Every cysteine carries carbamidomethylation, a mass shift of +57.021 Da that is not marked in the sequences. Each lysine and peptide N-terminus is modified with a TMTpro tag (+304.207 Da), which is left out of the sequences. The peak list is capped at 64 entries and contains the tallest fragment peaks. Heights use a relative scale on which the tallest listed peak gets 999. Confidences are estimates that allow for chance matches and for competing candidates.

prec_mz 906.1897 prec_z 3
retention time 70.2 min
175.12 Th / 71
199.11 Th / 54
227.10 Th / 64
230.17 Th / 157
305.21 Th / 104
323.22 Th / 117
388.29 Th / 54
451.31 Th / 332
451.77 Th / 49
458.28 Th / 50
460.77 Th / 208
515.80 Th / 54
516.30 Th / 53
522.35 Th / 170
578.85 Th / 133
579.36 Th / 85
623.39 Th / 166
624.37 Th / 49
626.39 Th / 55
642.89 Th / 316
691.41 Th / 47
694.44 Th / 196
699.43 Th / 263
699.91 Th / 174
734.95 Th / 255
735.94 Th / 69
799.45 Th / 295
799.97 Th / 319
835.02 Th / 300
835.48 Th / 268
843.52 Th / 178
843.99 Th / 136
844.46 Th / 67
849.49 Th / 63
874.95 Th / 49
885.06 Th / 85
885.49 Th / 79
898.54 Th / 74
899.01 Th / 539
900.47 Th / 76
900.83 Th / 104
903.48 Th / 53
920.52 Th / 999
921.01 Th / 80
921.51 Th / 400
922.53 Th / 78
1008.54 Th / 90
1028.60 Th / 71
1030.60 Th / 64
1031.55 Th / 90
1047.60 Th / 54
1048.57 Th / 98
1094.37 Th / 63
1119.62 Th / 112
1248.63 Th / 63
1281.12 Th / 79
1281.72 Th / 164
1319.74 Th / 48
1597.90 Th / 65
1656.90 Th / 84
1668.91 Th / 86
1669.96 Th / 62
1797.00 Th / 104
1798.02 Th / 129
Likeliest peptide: RALQAAIQQLAEAQPEATAK
Confidence: very strong
Lower-ranked matches: -
PTMs: only the fixed ones; Elemental formula: C106[13C]14H204N30[15N]4O36; Theoretical neutral mass: 2715.5529 Da; Share of listed intensity explained: 55%; Backbone bonds with an ion: 13 of 19; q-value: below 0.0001; Observed mass: 2715.547 Da; Order not shown by the fragments: R1-L3, Q4-A6, I7-Q8, P15-E16
Fragment annotation:
175.12 Th / 71 = ?
199.11 Th / 54 = int(PE-CO)
227.10 Th / 64 = int(PE)
230.17 Th / 157 = ?
305.21 Th / 104 = ?
323.22 Th / 117 = b3^2
388.29 Th / 54 = ?
451.31 Th / 332 = y1
451.77 Th / 49 = y6-H2O^2
458.28 Th / 50 = b6^2
460.77 Th / 208 = y6^2
515.80 Th / 54 = y7-H2O^2
516.30 Th / 53 = y7-NH3^2
522.35 Th / 170 = y2
578.85 Th / 133 = b8^2
579.36 Th / 85 = ?
623.39 Th / 166 = y3
624.37 Th / 49 = ?
626.39 Th / 55 = ?
642.89 Th / 316 = b9^2
691.41 Th / 47 = ?
694.44 Th / 196 = y4
699.43 Th / 263 = b10^2
699.91 Th / 174 = ?
734.95 Th / 255 = b11^2
735.94 Th / 69 = ?
799.45 Th / 295 = b12^2
799.97 Th / 319 = ?
835.02 Th / 300 = ?
835.48 Th / 268 = ?
843.52 Th / 178 = ?
843.99 Th / 136 = ?
844.46 Th / 67 = ?
849.49 Th / 63 = ?
874.95 Th / 49 = ?
885.06 Th / 85 = ?
885.49 Th / 79 = ?
898.54 Th / 74 = b6-NH3
899.01 Th / 539 = b14^2
900.47 Th / 76 = ?
900.83 Th / 104 = ?
903.48 Th / 53 = ?
920.52 Th / 999 = y6
921.01 Th / 80 = ?
921.51 Th / 400 = ?
922.53 Th / 78 = ?
1008.54 Th / 90 = ?
1028.60 Th / 71 = ?
1030.60 Th / 64 = y7-H2O
1031.55 Th / 90 = y7-NH3
1047.60 Th / 54 = b17^2
1048.57 Th / 98 = y7
1094.37 Th / 63 = ?
1119.62 Th / 112 = y8
1248.63 Th / 63 = ?
1281.12 Th / 79 = ?
1281.72 Th / 164 = ?
1319.74 Th / 48 = y10
1597.90 Th / 65 = b12
1656.90 Th / 84 = ?
1668.91 Th / 86 = ?
1669.96 Th / 62 = ?
1797.00 Th / 104 = b14
1798.02 Th / 129 = ?

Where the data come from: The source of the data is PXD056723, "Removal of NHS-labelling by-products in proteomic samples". Organisms in this study: Homo sapiens and Bos taurus. Sample details: strain: Expi293; material: cell line tryptic peptides; treatment: Tris quench. Proteolysis was carried out with trypsin. Instrument: Orbitrap Ascend (fragmentation by HCD).